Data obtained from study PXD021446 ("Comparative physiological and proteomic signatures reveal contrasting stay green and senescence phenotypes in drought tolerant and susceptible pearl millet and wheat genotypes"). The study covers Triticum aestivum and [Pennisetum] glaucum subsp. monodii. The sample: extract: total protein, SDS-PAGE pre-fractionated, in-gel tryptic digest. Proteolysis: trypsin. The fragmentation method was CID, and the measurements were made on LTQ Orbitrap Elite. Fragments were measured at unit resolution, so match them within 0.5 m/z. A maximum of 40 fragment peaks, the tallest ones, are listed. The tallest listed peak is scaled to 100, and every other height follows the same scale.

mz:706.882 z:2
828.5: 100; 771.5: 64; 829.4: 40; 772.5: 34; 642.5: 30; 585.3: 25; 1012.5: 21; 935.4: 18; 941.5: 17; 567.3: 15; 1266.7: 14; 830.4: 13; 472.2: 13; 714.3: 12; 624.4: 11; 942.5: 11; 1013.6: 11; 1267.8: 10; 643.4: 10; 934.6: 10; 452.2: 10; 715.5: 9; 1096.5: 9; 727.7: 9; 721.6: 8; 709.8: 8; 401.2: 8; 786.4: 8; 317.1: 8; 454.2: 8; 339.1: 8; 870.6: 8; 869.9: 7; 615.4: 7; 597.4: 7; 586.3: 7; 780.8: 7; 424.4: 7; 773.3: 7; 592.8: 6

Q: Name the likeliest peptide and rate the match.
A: DSVVALGGPNWAVK
Confidence in the match: 99%

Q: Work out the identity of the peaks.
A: 828.5 y(8), 771.5 y(7), 829.4 y(8) M+1, 772.5 y(7) M+1, 642.5 b(7), 585.3 b(6), 1012.5 y(10), 941.5 y(9), 567.3 b(6)-H2O, 1266.7 b(13), 472.2 b(5), 714.3 y(6), 624.4 b(7)-H2O, 942.5 y(9) M+1, 1013.6 y(10) M+1, 1267.8 b(13) M+1, 643.4 b(7) M+1, 1096.5 b(11), 401.2 b(4), 317.1 y(3), 454.2 b(5)-H2O, 586.3 b(6) M+1

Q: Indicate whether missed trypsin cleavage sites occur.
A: Count: 0.

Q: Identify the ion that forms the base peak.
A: At m/z 828.5 the ion is y(8), which denotes the last 8 residues (GGPNWAVK), charge 1+.

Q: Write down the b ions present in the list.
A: b4, b5, b6, b7, b11 and b13.

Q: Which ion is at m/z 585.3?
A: m/z 585.3 is identified as b(6), representing the first 6 residues (DSVVAL), charge 1+.